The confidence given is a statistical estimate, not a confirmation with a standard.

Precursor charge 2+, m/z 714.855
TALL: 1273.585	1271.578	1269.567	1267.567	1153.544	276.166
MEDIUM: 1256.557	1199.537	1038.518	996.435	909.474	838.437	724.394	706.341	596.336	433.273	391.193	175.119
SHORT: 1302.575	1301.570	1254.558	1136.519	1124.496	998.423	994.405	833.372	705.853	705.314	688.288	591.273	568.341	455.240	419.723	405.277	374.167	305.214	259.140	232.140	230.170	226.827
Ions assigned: y1 at 175.119; y2-17 at 259.140; y2 at 276.166; tag ion at 305.214; y3-17 at 374.167; y3 at 391.193; a1 at 405.277; b1 at 433.273; a2 at 568.341; y5 at 591.273; b2 at 596.336; y6-17 at 688.288; y6 at 705.314; p-18^2 at 705.853; p-17^2 at 706.341; b3 at 724.394; y7 at 833.372; b4 at 838.437; b5 at 909.474; y8 at 996.435; b6 at 1038.518; b7-17 at 1136.519; b7 at 1153.544
Suggested sequence: [TMTpro]-QYQNAEDTR [very strong]
Modified residues: a TMTpro tag on the N-terminus
Formula: C53[13C]7H94N16[15N]2O22
Calculated monoisotopic mass: 1427.6966 Da
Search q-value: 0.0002
Residues whose order the peaks leave open: none

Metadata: The digest was prepared with trypsin. Which instrument? Orbitrap Fusion Lumos.